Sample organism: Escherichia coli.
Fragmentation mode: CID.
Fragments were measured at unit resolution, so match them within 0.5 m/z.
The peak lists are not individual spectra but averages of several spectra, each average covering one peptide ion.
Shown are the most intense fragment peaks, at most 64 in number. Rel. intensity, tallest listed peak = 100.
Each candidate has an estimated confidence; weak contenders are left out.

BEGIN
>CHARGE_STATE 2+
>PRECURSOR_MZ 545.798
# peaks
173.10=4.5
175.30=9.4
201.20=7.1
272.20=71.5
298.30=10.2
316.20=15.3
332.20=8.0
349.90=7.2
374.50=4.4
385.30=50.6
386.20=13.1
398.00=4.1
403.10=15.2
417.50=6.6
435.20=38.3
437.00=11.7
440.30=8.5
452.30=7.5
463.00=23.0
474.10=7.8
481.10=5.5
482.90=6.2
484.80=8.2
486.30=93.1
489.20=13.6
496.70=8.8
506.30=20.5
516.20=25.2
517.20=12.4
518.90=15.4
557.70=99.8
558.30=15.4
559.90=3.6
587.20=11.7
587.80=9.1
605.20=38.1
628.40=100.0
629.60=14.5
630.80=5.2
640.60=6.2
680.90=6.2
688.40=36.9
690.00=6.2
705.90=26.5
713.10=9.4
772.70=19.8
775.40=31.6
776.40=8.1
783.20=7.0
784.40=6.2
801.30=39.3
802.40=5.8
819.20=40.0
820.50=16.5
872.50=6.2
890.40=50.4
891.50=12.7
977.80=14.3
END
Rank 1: LSDFAATLPR
Estimated confidence: 99%
Formula: C49H79N13O15 | Intensity explained: 63% | Organism: Escherichia coli
Interpreted peaks: {"175.30": "y1", "272.20": "y2", "385.30": "y3", "486.30": "y4", "628.40": "y6", "775.40": "y7", "890.40": "y8", "489.20": "y9 2+", "201.20": "b2", "316.20": "b3", "463.00": "b4", "605.20": "b6", "819.20": "b8", "872.50": "y8-H2O", "298.30": "b3-H2O", "516.20": "b5-H2O", "587.20": "b6-H2O", "688.40": "b7-H2O", "173.10": "a2", "435.20": "a4", "506.30": "a5", "386.20": "y3 isotope", "629.60": "y6 isotope", "776.40": "y7 isotope", "891.50": "y8 isotope"}